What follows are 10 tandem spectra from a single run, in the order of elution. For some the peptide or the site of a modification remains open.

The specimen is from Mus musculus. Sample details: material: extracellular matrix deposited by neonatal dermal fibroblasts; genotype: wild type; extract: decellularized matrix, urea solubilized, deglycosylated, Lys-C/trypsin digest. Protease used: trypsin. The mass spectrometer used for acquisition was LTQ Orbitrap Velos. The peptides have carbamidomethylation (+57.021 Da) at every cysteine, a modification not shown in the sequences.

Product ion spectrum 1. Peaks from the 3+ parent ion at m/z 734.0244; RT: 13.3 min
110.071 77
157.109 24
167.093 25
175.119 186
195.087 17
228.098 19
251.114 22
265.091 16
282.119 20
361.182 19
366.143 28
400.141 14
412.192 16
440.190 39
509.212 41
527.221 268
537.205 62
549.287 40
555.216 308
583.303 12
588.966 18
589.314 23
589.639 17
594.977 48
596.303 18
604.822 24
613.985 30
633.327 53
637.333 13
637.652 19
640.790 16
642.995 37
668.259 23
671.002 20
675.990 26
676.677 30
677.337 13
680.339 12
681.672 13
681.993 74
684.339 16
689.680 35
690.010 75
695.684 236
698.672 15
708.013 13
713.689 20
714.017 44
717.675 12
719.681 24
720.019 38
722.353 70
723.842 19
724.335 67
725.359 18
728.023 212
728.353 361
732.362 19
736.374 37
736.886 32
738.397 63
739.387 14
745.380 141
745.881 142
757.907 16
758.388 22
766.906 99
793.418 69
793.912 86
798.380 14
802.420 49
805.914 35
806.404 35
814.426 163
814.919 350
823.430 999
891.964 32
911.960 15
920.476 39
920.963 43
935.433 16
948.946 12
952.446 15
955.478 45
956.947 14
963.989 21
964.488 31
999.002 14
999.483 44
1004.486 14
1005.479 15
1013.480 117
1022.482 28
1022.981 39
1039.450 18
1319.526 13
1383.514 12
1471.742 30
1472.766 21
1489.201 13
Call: DGTSGHP(+15.99)GPIGPP(+15.99)GPRGNRGER, probability 0.65 or something unlisted, probability 0.35
Peak identities: 110.071 = immonium H; 157.109 = y1-H2O; 167.093 = int. GH-CO; 175.119 = y1; 195.087 = int. GH; 251.114 = int. HP(+15.99); 282.119 = int. SGH; 361.182 = y3; 400.141 = b5-H2O; 527.221 = a6; 537.205 = b6-H2O; 555.216 = b6; 596.303 = y11-NH3++; 604.822 = y11++; 633.327 = y12++; 642.995 = y19+++; 668.259 = b7; 676.677 = y20+++; 695.684 = y21+++; 728.023 = parent-H2O+++; 728.353 = parent-NH3+++; 738.397 = y14++; 757.907 = y15-H2O++; 758.388 = y15-NH3++; 766.906 = y15++; 814.426 = y16-H2O++; 814.919 = y16-NH3++; 823.430 = y16++; 891.964 = y17++; 911.960 = y18-NH3++; 920.476 = y18++; 935.433 = b10; 948.946 = b20++; 955.478 = y19-NH3++; 963.989 = y19++; 964.488 = y19++ M+1; 1004.486 = b21-H2O++; 1013.480 = b21++

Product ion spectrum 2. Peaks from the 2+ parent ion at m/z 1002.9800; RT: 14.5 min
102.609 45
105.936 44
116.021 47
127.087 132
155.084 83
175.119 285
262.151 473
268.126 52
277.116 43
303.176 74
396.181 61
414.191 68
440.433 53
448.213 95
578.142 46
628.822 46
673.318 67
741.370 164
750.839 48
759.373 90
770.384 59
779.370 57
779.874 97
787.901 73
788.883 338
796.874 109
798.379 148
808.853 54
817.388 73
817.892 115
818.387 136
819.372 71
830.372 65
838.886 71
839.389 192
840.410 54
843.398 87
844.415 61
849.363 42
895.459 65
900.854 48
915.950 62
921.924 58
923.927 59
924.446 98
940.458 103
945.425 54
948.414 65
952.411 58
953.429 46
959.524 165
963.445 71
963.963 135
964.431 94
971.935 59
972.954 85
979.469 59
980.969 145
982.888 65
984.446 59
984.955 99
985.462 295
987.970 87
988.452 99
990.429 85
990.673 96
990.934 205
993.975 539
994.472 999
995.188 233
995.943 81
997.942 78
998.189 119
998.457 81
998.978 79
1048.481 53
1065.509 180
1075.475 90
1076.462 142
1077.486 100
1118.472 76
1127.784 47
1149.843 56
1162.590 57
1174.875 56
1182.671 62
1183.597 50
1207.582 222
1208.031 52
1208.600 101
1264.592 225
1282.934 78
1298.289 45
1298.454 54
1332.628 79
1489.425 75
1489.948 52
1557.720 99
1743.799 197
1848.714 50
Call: GTGSQGPRGPP(+15.99)GPP(+15.99)GPQGESR, probability 0.65 or GTGSQGPRGP(+15.99)PGPP(+15.99)GPQGESR, probability 0.10 or something unlisted, probability 0.25
Peak identities for the first candidate: 175.119 = y1; 262.151 = y2; 448.213 = y4; 673.318 = y6; 741.370 = b8; 759.373 = y15++; 770.384 = b17-H2O++; 779.370 = b17++; 779.874 = b17++ M+1; 787.901 = y16++; 798.379 = b9; 843.398 = y8; 923.927 = y19++; 940.458 = y9; 979.469 = y10-H2O; 993.975 = parent-H2O++; 994.472 = parent-NH3++; 1048.481 = b12-NH3; 1065.509 = b12; 1207.582 = y12; 1264.592 = y13; 1332.628 = b15; 1557.720 = b17; 1743.799 = b19

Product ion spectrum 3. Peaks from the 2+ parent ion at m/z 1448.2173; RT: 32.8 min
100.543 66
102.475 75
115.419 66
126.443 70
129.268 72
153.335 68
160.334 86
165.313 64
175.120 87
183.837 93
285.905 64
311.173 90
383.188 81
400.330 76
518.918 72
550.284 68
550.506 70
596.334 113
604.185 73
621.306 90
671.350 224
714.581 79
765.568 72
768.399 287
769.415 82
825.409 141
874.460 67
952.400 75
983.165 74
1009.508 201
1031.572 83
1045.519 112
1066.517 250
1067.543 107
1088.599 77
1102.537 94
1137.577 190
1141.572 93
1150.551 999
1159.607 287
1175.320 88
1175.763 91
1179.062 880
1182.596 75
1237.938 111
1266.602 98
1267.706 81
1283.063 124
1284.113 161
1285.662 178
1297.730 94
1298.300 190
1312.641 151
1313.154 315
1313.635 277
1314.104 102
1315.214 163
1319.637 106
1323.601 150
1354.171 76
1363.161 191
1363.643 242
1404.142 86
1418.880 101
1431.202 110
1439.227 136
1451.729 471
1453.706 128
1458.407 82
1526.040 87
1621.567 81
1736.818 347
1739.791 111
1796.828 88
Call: GLTGPIGPP(+15.99)GPAGAP(+15.99)GDKGEAGPSGPP(+15.99)GPTGAR, probability 0.60 or something unlisted, probability 0.40
Peak identities: 175.120 = y1; 311.173 = b4-H2O; 596.334 = b7; 671.350 = y7; 768.399 = y8; 825.409 = y9; 1009.508 = y11; 1031.572 = b12; 1045.519 = y24++; 1066.517 = y12; 1137.577 = y13; 1150.551 = y26++; 1159.607 = b14; 1179.062 = y27++; 1266.602 = y14; 1284.113 = y29++; 1312.641 = y30++; 1354.171 = y31-H2O++; 1363.161 = y31++; 1439.227 = parent-H2O++; 1451.729 = y16; 1736.818 = y19

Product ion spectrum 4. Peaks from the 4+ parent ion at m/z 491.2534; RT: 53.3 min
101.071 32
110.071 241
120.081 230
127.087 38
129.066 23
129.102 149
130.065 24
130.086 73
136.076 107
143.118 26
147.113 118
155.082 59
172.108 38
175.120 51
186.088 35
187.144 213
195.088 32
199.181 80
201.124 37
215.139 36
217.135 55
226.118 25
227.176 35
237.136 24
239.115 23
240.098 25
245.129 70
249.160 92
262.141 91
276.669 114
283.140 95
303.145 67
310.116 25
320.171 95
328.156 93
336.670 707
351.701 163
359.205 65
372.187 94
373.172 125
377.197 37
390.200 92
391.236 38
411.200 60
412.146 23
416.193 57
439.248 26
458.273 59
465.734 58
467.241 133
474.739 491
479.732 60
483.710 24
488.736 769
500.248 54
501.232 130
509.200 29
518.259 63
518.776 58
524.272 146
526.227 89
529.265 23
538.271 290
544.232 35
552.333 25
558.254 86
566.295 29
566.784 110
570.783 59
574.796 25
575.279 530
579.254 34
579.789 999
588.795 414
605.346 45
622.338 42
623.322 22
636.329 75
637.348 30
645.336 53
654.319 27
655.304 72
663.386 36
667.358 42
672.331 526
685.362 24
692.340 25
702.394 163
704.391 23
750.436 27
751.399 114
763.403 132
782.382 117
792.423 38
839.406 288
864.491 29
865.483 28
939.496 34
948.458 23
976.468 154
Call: YRFLSN(+0.98)GHVTIPGQQDK selected as M+1, probability 0.90
Peak identities: 101.071 = immonium Q; 110.071 = immonium H; 120.081 = immonium F; 127.087 = int. PG-CO; 129.102 = y1-H2O; 130.086 = y1-NH3; 136.076 = immonium Y; 147.113 = y1; 155.082 = int. PG; 186.088 = int. GQ; 187.144 = int. TI-CO; 195.088 = int. GH; 201.124 = int. LS; 215.139 = int. TI; 237.136 = int. HV; 262.141 = y2; 283.140 = int. PGQ; 303.145 = b2-NH3; 310.116 = int. N(+0.98)GH; 320.171 = b2; 328.156 = y6-NH3++; 336.670 = y6++; 372.187 = y3-H2O; 373.172 = y3-NH3; 390.200 = y3; 411.200 = b7-H2O++; 439.248 = a3; 467.241 = b3; 479.732 = b8-H2O++; 488.736 = b8++; 500.248 = y4-H2O; 501.232 = y4-NH3; 518.259 = y4; 526.227 = int. PGQQD; 529.265 = b9-H2O++; 538.271 = b9++; 558.254 = y5-NH3; 575.279 = y5; 579.789 = b10-H2O++; 588.795 = b10++; 636.329 = b11-H2O++; 645.336 = b11++; 654.319 = y6-H2O; 655.304 = y6-NH3; 667.358 = b5; 672.331 = y6; 782.382 = b6; 839.406 = b7; 976.468 = b8

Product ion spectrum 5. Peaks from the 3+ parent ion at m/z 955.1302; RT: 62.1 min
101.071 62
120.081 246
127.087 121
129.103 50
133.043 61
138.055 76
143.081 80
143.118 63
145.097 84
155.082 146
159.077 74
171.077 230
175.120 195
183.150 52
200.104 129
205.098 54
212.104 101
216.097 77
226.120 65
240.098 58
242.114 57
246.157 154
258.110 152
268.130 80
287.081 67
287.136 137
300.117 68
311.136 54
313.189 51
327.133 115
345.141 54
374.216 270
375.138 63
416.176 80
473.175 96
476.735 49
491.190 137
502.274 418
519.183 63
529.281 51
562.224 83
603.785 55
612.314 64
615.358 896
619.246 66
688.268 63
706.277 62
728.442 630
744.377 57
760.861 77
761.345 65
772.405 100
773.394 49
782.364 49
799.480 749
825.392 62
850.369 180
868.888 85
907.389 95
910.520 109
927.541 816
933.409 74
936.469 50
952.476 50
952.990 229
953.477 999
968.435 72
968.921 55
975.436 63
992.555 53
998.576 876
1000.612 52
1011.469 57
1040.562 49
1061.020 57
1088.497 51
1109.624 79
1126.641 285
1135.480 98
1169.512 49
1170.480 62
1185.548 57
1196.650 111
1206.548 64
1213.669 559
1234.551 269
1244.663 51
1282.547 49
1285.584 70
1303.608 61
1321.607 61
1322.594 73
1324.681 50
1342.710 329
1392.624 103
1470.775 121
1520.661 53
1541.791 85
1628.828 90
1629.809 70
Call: FGGGGDAGSKGPM(+15.99)VSAQESQAQAILQQAR selected as M+1, probability 0.90
Peak identities: 101.071 = immonium Q; 120.081 = immonium F; 127.087 = int. GP-CO; 155.082 = int. GP; 159.077 = int. SA; 175.120 = y1; 200.104 = int. AQ; 205.098 = b2; 216.097 = int. SQ; 240.098 = int. QE-H2O; 246.157 = y2; 258.110 = int. QE; 287.136 = int. SAQ; 313.189 = int. QAI; 327.133 = int. QES-H2O; 345.141 = int. QES; 374.216 = y3; 416.176 = int. SAQE; 473.175 = b6-H2O; 491.190 = b6; 502.274 = y4; 562.224 = b7; 615.358 = y5; 619.246 = b8; 688.268 = b9-H2O; 706.277 = b9; 728.442 = y6; 799.480 = y7; 868.888 = b19++; 910.520 = y8-NH3; 927.541 = y8; 968.435 = b21++; 998.576 = y9; 1126.641 = y10; 1135.480 = b13; 1196.650 = y11-NH3; 1213.669 = y11; 1234.551 = b14; 1342.710 = y12; 1392.624 = b16; 1470.775 = y13; 1541.791 = y14; 1628.828 = y15

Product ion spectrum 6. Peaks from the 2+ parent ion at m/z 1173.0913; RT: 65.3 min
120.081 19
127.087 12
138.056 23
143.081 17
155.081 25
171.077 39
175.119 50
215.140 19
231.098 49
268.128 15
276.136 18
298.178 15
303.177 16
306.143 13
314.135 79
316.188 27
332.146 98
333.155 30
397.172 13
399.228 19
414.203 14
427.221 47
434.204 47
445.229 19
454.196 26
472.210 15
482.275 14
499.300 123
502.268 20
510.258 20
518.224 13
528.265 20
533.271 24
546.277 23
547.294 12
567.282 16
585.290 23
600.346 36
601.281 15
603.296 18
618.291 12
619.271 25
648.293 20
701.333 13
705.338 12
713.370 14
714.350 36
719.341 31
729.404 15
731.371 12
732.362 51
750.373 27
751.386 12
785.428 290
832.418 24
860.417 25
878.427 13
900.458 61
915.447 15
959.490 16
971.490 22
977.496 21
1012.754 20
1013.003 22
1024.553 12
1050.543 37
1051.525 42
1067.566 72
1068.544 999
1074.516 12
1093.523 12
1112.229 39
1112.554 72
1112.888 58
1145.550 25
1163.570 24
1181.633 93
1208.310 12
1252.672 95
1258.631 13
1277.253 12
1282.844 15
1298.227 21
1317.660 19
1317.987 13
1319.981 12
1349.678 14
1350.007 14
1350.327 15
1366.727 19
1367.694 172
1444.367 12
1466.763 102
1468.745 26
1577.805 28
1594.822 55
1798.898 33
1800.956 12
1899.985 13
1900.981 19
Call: TETITGFQVDAIPAN(+0.98)GQTPVQR selected as M+1, probability 0.90
Peak identities: 120.081 = immonium F; 175.119 = y1; 215.140 = int. TI; 231.098 = b2; 276.136 = int. FQ; 298.178 = int. TPV; 303.177 = y2; 306.143 = int. TGF; 314.135 = b3-H2O; 316.188 = int. TIT; 332.146 = b3; 333.155 = int. GFQ; 399.228 = int. VDAI; 427.221 = b4-H2O; 434.204 = int. TGFQ; 445.229 = b4; 482.275 = y4-NH3; 499.300 = y4; 528.265 = b5-H2O; 546.277 = b5; 585.290 = b6-H2O; 600.346 = y5; 603.296 = b6; 732.362 = b7-H2O; 750.373 = b7; 785.428 = y7; 860.417 = b8-H2O; 878.427 = b8; 900.458 = y8; 959.490 = b9-H2O; 971.490 = y9; 977.496 = b9; 1050.543 = y10-H2O; 1051.525 = y10-NH3; 1068.544 = y10; 1074.516 = b10-H2O; 1145.550 = b11-H2O; 1163.570 = b11; 1181.633 = y11; 1252.672 = y12; 1258.631 = b12-H2O; 1349.678 = y13-H2O; 1367.694 = y13; 1466.763 = y14; 1577.805 = y15-NH3; 1594.822 = y15; 1798.898 = y17

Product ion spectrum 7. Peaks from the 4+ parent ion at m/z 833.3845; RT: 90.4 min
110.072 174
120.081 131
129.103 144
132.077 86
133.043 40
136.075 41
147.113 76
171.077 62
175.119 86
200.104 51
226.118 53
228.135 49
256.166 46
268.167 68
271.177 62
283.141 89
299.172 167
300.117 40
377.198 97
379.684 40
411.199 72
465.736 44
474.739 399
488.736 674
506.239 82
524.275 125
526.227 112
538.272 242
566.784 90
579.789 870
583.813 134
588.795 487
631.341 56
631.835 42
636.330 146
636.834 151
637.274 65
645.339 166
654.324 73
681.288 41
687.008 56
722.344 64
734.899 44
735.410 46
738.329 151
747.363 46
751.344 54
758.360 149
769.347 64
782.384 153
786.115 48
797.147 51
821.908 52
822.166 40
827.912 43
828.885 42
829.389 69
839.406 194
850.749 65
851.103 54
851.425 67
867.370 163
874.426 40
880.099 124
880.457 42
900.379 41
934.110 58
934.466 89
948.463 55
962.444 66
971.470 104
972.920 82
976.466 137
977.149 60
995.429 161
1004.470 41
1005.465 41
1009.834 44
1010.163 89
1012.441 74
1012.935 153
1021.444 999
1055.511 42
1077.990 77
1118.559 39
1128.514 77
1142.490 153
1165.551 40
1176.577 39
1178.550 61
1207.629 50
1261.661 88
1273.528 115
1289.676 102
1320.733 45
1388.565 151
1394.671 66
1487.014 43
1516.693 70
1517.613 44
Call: YRFLSN(+0.98)GHVTIPGQQDKDMFQETMEAMR, probability 0.95
Peak identities: 110.072 = immonium H; 120.081 = immonium F; 136.075 = immonium Y; 175.119 = y1; 268.167 = int. IPG; 283.141 = int. PGQ; 377.198 = y3; 411.199 = b7-H2O++; 488.736 = b8++; 506.239 = y4; 526.227 = int. PGQQD; 538.272 = b9++; 579.789 = b10-H2O++; 588.795 = b10++; 636.330 = b11-H2O++; 636.834 = b11-NH3++; 637.274 = y5; 645.339 = b11++; 654.324 = int. PGQQDK; 681.288 = y17+++; 738.329 = y6; 782.384 = b6; 828.885 = parent-H2O++++; 839.406 = b7; 867.370 = y7; 972.920 = y16++; 976.466 = b8; 995.429 = y8; 1004.470 = y26+++; 1012.441 = y17-H2O++; 1012.935 = y17-NH3++; 1021.444 = y17++; 1077.990 = y18++; 1128.514 = y19++; 1142.490 = y9; 1176.577 = b10; 1273.528 = y10; 1289.676 = b11; 1388.565 = y11

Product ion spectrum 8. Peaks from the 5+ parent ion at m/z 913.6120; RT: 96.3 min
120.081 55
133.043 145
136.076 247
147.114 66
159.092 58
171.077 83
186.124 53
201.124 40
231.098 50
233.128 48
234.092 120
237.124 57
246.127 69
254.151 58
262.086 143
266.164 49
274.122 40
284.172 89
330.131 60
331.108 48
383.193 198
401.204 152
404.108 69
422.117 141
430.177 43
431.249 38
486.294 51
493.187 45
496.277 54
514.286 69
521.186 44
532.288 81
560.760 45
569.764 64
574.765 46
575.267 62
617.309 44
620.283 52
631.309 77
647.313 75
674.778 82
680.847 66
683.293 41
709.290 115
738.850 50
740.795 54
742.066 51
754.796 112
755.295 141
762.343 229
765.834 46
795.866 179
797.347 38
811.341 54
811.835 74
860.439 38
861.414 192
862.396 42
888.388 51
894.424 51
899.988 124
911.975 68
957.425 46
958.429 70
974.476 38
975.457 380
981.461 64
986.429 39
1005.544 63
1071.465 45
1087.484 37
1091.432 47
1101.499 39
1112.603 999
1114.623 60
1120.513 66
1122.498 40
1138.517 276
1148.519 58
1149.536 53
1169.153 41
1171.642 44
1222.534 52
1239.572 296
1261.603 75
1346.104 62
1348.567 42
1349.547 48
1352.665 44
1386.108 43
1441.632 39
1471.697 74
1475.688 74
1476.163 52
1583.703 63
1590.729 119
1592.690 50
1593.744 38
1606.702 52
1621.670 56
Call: CTCVGNGRGEWACIPYSQLRDQCIVDDITYNVN(+0.98)DTFHK selected as M+1, probability 0.85 or something unlisted, probability 0.15
Peak identities: 120.081 = immonium F; 133.043 = a1; 136.076 = immonium Y; 147.114 = y1; 159.092 = immonium W; 234.092 = a2; 246.127 = int. CI-CO; 262.086 = b2; 266.164 = y2-H2O; 274.122 = int. CI; 284.172 = y2; 330.131 = int. VDD; 404.108 = b3-H2O; 422.117 = b3; 493.187 = a4; 514.286 = y4-H2O; 521.186 = b4; 532.288 = y4; 560.760 = y9-H2O++; 569.764 = y9++; 620.283 = y10++; 647.313 = y5; 674.778 = b12++; 754.796 = b13++; 755.295 = b13++ M+1; 762.343 = y6; 811.341 = b14++; 861.414 = y7; 958.429 = y8-NH3; 975.457 = y8; 981.461 = y24+++; 1091.432 = b10; 1120.513 = y9-H2O; 1138.517 = y9; 1222.534 = y10-NH3; 1239.572 = y10; 1348.567 = b12; 1352.665 = y11; 1441.632 = b24++; 1471.697 = y24++; 1621.670 = b14

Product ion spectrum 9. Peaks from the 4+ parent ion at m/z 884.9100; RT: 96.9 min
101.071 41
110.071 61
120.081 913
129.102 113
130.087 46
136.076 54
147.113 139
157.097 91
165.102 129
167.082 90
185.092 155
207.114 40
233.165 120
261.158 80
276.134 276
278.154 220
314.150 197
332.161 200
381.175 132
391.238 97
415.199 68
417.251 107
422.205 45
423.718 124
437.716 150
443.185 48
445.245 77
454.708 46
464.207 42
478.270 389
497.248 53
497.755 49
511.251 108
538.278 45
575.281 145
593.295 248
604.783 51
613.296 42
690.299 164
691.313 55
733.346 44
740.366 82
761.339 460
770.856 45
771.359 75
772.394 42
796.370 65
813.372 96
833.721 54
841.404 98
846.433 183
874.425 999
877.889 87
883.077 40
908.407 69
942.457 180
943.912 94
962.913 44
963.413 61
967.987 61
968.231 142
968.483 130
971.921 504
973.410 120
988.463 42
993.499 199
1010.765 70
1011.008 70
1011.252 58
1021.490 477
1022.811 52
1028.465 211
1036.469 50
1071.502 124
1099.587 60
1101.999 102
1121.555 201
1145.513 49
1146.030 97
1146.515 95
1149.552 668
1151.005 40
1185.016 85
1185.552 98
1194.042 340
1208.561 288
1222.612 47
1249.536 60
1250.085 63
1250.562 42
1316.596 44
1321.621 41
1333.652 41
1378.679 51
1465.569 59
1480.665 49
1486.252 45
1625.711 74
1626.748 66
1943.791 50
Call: FRCPEALFQPSFLGMESCGIHETTFN(+0.98)SIMK selected as M+1, probability 0.90
Peak identities: 101.071 = immonium Q; 110.071 = immonium H; 120.081 = immonium F; 129.102 = y1-H2O; 130.087 = y1-NH3; 147.113 = y1; 157.097 = int. PS-CO; 167.082 = int. PS-H2O; 185.092 = int. PS; 233.165 = int. LF-CO; 261.158 = int. LF; 276.134 = int. FQ; 278.154 = y2; 314.150 = int. PSF-H2O; 332.161 = int. PSF; 381.175 = b6++; 391.238 = y3; 437.716 = b7++; 445.245 = int. PSFL; 464.207 = b3; 478.270 = y4; 511.251 = b8++; 575.281 = b9++; 593.295 = y5; 604.783 = y10++; 690.299 = b5; 733.346 = a6; 740.366 = y6; 761.339 = b6; 796.370 = y21+++; 813.372 = y14++; 841.404 = y7; 846.433 = a7; 874.425 = b7; 877.889 = y15++; 942.457 = y8; 962.913 = y17-H2O++; 963.413 = y17-NH3++; 971.921 = y17++; 993.499 = a8; 1021.490 = b8; 1028.465 = y18++; 1071.502 = y9; 1101.999 = y19++; 1121.555 = a9; 1145.513 = y20++; 1149.552 = b9; 1194.042 = y21++; 1208.561 = y10; 1316.596 = b11-NH3; 1333.652 = b11; 1378.679 = y12; 1625.711 = y14

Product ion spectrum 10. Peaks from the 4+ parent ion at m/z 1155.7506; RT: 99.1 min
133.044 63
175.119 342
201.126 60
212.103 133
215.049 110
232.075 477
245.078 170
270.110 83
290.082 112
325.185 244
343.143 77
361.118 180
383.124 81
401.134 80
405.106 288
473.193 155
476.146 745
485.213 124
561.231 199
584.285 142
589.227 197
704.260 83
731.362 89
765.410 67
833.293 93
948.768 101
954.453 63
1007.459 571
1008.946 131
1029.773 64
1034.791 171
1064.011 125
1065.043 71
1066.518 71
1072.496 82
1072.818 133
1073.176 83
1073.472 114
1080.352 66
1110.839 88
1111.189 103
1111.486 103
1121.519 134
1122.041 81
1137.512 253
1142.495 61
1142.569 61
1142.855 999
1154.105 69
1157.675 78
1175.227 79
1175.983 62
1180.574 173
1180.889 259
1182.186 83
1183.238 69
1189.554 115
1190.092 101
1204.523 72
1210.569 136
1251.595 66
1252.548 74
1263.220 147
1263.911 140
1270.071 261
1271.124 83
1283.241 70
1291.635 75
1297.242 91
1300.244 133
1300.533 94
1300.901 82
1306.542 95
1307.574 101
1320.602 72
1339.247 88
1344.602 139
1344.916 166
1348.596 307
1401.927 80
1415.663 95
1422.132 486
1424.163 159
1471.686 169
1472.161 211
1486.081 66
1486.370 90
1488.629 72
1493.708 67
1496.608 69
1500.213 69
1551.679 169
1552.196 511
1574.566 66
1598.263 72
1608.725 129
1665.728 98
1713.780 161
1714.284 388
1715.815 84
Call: ACEDIDECSLPNICVFGTCHN(+0.98)LPGLFRCECEIGYELDR, probability 0.50 or ACEDIDECSLPNICVFGTCHNLPGLFRCECEIGYELDR selected as M+1, probability 0.25 or ACEDIDECSLPN(+0.98)ICVFGTCHNLPGLFRCECEIGYELDR, probability 0.15
Peak identities for the first candidate: 133.044 = immonium C(cam); 175.119 = y1; 232.075 = b2; 325.185 = int. LPN; 361.118 = b3; 405.106 = int. CED; 476.146 = b4; 561.231 = a5; 584.285 = int. PNICV; 589.227 = b5; 704.260 = b6; 833.293 = b7; 948.768 = y23+++; 1007.459 = y16++; 1064.011 = y17++; 1072.818 = y26+++; 1080.352 = b9; 1110.839 = y27+++; 1121.519 = y18++; 1180.889 = y29+++; 1263.220 = y31+++; 1270.071 = y20++; 1320.602 = y21++; 1344.602 = y33+++; 1472.161 = y24++; 1552.196 = y25++; 1608.725 = y26++; 1665.728 = y27++; 1714.284 = y28++